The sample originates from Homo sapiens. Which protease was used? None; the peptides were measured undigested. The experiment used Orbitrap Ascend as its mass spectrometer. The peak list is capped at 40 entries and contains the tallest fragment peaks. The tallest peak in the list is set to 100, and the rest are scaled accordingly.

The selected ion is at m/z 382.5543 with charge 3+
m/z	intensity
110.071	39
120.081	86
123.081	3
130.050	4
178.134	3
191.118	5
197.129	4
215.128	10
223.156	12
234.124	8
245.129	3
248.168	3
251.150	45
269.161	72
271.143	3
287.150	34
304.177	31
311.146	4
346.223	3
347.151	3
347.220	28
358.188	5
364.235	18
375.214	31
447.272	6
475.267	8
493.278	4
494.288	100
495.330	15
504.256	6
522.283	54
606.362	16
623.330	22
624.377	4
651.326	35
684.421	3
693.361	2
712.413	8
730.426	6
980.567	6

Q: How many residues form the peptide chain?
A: Length: 9 residues.

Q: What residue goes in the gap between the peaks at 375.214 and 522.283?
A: The match is phenylalanine (F): gap 147.069, residue mass 147.068.

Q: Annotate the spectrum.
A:
110.071	Imm-H
120.081	Imm-F
248.168	y(4)^2
251.150	y(2)-H2O
269.161	y(2)
287.150	b(2)-NH3
304.177	b(2)
347.220	a(3)
358.188	b(3)-NH3
364.235	y(3)-H2O
375.214	b(3)
493.278	internal ELLH
494.288	a(4)
495.330	y(4)
504.256	internal RAFE
522.283	b(4)
606.362	y(5)-H2O
623.330	a(5)
624.377	y(5)
651.326	b(5)
980.567	y(8)-H2O

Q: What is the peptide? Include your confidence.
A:
  FRAFELLHL 0.99

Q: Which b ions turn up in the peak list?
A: b2, b3, b4 and b5.

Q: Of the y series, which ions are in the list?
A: y2, y4 and y5.